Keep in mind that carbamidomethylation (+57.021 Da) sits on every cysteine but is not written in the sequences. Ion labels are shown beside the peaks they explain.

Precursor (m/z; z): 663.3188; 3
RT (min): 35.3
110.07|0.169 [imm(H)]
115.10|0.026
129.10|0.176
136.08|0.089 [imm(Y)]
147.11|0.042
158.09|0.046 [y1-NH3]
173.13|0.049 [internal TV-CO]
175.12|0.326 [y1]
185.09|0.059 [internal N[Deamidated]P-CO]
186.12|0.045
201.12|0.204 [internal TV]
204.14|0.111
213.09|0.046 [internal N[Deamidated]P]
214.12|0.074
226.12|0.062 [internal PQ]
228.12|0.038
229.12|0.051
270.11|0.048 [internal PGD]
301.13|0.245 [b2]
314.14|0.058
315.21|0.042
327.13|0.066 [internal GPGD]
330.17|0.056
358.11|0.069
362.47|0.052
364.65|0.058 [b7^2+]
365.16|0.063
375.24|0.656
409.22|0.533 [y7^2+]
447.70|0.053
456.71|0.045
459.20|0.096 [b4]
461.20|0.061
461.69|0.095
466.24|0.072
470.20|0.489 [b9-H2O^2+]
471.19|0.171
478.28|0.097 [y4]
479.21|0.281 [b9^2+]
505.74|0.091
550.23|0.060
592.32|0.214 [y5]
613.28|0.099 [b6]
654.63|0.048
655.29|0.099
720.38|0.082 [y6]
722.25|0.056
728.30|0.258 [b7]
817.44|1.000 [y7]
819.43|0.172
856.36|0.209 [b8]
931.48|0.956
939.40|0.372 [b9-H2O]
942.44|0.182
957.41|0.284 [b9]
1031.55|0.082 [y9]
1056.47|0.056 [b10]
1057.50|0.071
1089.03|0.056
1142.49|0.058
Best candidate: HYTGPGDQTVN[Deamidated]PQNGFVR (60%); else HYTGPGDQTVNPQNGFVR isolated at M+1 (40%)
Either deamidation, or the instrument picked a heavier isotope.
Measured neutral mass: 1986.935 Da

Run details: Derived from Homo sapiens. Digestion protease: trypsin. The experiment used HCD for fragmentation.